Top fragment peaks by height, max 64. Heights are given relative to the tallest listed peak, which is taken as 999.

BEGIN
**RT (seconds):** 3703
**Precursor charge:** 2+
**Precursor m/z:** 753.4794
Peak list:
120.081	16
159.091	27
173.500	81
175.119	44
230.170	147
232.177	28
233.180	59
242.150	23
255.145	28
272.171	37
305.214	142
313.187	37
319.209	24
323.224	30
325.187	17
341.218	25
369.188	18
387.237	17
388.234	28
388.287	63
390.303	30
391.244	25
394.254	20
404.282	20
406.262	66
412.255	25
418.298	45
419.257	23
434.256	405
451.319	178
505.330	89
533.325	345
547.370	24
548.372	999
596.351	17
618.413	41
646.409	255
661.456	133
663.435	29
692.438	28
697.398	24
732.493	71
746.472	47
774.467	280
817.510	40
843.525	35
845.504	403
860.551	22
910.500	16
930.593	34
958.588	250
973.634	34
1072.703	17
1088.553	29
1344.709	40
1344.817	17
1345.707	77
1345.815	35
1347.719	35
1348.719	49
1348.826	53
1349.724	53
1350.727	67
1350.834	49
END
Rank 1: [+304.2071]-EVIQALPK[+304.2071]
Assignment confidence: tentative, 50%
Competing matches: [+304.2071]-EVLQALPK[+304.2071] (tentative, 50%)
The sequence fits with Ile and with Leu.
Precursor neutral mass: 1504.944 Da
Peak annotations (best match):
int IQ	242.150
tag ion	305.214
int IQA	313.187
int VIQ	341.218
a1	406.262
int VIQA	412.255
b1	434.256
y1	451.319
a2	505.330
b2	533.325
y2	548.372
a3	618.413
b3	646.409
y3	661.456
y4	732.493
a4	746.472
b4	774.467
a5	817.510
y5-NH3	843.525
b5	845.504
y5	860.551
a6	930.593
b6	958.588
y6	973.634
y7	1072.703

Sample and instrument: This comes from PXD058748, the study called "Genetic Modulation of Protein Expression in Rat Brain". Sample from Rattus norvegicus. Conditions of this sample: material: whole brain. Enzyme: trypsin. Instrument = Orbitrap Fusion; fragmentation = HCD.